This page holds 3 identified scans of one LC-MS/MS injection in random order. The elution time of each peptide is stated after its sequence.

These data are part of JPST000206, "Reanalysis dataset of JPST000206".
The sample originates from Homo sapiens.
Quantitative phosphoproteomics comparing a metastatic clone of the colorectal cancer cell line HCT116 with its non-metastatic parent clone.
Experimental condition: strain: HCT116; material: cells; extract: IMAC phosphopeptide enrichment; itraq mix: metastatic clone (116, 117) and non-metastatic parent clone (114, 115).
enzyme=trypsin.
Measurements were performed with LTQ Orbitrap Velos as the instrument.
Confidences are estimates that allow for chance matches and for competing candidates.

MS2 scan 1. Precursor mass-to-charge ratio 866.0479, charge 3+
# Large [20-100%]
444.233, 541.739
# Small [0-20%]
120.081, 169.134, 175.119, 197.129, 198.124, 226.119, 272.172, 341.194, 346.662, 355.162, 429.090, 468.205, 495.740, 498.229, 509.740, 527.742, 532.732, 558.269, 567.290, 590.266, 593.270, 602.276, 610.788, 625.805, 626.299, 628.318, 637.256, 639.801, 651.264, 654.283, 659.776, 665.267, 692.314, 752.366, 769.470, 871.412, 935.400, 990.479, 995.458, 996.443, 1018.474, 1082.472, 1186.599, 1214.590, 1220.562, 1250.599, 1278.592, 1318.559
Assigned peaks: 175.12 = y1 +R | 272.17 = y2 +P | 665.27 = y5 +PES(+79.97) | 659.78 = y11^2 | 692.31 = b4 | 346.66 = b4^2 | 935.40 = b7 +EGG | 468.21 = b7^2 | 1082.47 = b8 +F | 541.74 = b8^2 | 590.27 = b9^2 +P | 1278.59 = b10 +V | 639.80 = b10^2 | 341.19 = y3-H3PO4 | 567.29 = y5-H3PO4 | 995.46 = y9-H3PO4 | 498.23 = y9-H3PO4^2 | 1220.56 = y11-H3PO4 | 610.79 = y11-H3PO4^2 | 651.26 = y11-NH3^2 | 628.32 = b4-CH4SO | 871.41 = b7-CH4SO | 1018.47 = b8-CH4SO | 532.73 = b8-H2O^2 | 1214.59 = b10-CH4SO | 1250.60 = a10 | 169.13 = int(PV-CO) | 197.13 = int(PV) | 198.12 = int(PQ-CO) | 226.12 = int(PQ) | 355.16 = int(PQE) | 654.28 = int(PQENGQ) | 120.08 = imm F
Sequences that fit:
* (+144.10)-RM(+15.99)EDEGGFPVPQENGQPES(+79.97)PR [0.99]
Eluted at 55.1 min

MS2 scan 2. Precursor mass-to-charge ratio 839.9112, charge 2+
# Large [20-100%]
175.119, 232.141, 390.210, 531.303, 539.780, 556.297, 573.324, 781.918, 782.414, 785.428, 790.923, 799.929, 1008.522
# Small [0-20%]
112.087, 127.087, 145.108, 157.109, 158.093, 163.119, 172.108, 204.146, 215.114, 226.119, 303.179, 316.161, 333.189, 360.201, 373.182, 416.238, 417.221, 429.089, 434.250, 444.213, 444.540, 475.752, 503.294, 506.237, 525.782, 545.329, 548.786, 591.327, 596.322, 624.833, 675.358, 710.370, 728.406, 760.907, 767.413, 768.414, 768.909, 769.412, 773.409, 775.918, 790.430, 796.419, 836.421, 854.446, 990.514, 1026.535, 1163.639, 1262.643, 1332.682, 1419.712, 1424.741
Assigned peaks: 175.12 = y1 +R | 333.19 = y3 +TG | 390.21 = y4 +G | 503.29 = y5 +L | 728.41 = y7 +PQ | 785.43 = y8 +G | 232.14 = b1 +(+144.10)-S | 303.18 = b2 +A | 360.20 = b3 +G | 417.22 = b4 +G | 573.32 = b5 +R | 157.11 = y1-H2O | 158.09 = y1-NH3 | 215.11 = y2-NH3 | 316.16 = y3-NH3 | 373.18 = y4-NH3 | 767.41 = y8-H2O | 854.45 = y9-H3PO4 | 1008.52 = y11-H3PO4 | 556.30 = b5-NH3 | 710.37 = b7-NH3 | 796.42 = b8-H3PO4 | 475.75 = b10-H3PO4^2 | 539.78 = b11-H3PO4^2 | 596.32 = b12-H3PO4^2 | 624.83 = b13-H3PO4^2 | 675.36 = b14-H3PO4^2 | 204.15 = a1 | 545.33 = a5 | 790.92 = precursor-H3PO4^2 | 226.12 = int(PQ) | 112.09 = imm R-NH3 | 145.11 = whole tag
Sequences that fit:
* (+144.10)-SAGGRPGS(+79.97)GPQLGTGR [0.99]
Eluted at 17.4 min

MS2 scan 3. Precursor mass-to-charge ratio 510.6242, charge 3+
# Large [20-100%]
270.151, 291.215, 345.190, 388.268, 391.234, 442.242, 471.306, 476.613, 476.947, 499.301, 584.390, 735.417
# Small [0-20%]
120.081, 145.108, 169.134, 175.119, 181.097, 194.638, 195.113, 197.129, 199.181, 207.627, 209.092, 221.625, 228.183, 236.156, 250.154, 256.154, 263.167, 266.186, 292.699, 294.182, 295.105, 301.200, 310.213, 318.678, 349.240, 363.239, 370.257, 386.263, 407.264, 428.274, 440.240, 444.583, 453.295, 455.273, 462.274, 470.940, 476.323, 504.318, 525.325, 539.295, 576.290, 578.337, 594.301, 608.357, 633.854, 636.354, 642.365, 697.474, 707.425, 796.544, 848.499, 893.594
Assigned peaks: 291.22 = y1 +K(+144.10) | 388.27 = y2 +P | 194.64 = y2^2 | 345.19 = b2 +(+144.10)-EA | 442.24 = b3 +P | 539.30 = b4 +P | 636.35 = b5 +P | 735.42 = b6 +V | 848.50 = b7 +L | 370.26 = y2-H2O | 471.31 = y3-H3PO4 | 236.16 = y3-H3PO4^2 | 584.39 = y4-H3PO4 | 292.70 = y4-H3PO4^2 | 697.47 = y5-H3PO4 | 349.24 = y5-H3PO4^2 | 796.54 = y6-H3PO4 | 893.59 = y7-H3PO4 | 608.36 = a5 | 707.43 = a6 | 169.13 = int(PV-CO) | 195.11 = int(PP) | 197.13 = int(PV) | 294.18 = int(PPV) | 295.11 = int(LT(+79.97)) | 310.21 = int(PVL) | 391.23 = int(PPPV) | 407.26 = int(PPVL) | 504.32 = int(PPPVL) | 145.11 = whole tag
Sequences that fit:
* (+144.10)-EAPPPVLLT(+79.97)PK(+144.10) [0.99]
Eluted at 66.3 min